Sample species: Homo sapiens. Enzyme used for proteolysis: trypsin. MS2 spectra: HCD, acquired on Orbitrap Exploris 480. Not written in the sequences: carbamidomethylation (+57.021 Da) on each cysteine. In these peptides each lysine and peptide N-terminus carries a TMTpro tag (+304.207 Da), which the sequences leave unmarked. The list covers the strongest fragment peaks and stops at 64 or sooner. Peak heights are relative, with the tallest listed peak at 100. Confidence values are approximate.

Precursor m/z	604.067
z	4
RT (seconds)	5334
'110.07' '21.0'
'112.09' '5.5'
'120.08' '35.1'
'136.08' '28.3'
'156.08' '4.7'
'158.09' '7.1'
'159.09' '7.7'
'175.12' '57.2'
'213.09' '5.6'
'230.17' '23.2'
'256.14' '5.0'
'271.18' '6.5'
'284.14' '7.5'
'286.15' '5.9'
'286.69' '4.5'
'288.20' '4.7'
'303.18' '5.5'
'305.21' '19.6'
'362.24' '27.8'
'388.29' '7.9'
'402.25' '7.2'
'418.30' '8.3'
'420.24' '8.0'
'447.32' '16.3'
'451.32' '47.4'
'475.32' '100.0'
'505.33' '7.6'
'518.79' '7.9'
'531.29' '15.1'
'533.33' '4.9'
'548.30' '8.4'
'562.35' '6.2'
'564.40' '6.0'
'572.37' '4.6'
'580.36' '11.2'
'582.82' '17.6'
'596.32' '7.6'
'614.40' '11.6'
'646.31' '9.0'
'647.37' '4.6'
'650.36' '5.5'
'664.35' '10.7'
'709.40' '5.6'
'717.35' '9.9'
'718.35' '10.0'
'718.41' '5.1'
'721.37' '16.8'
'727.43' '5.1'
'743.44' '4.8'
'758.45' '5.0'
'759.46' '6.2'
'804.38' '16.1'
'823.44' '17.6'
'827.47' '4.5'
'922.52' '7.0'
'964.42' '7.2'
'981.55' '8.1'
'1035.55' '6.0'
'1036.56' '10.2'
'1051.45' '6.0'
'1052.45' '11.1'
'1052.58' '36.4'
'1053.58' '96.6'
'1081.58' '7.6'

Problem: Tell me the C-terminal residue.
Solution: K, that is, lysine.

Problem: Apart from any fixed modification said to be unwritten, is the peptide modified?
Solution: Nope.

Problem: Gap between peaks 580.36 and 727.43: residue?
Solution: Peak-to-peak difference 147.07; matches phenylalanine (F), residue mass 147.07.

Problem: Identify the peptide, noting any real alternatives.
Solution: DRVPTYQYNMNFEK
Assignment confidence: 0.99

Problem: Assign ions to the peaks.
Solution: imm R-NH3 = 112.09, imm F = 120.08, imm Y = 136.08, intact tag = 305.21, b1 = 420.24, y1 = 451.32, b6²⁺ = 518.79, y2-H2O = 562.35, y2 = 580.36, b7²⁺ = 582.82, b8²⁺ = 664.35, b9²⁺ = 721.37, y3 = 727.43
Probable second peptide in the scan: GLPWSCSADEVQR [z=3] - y1 = 175.12, y2 = 303.18, y3 = 402.25, b2 = 475.32, y4 = 531.29, b3 = 572.37, y5 = 646.31, y6 = 717.35, b4 = 758.45, y7 = 804.38, y8 = 964.42, y9 = 1051.45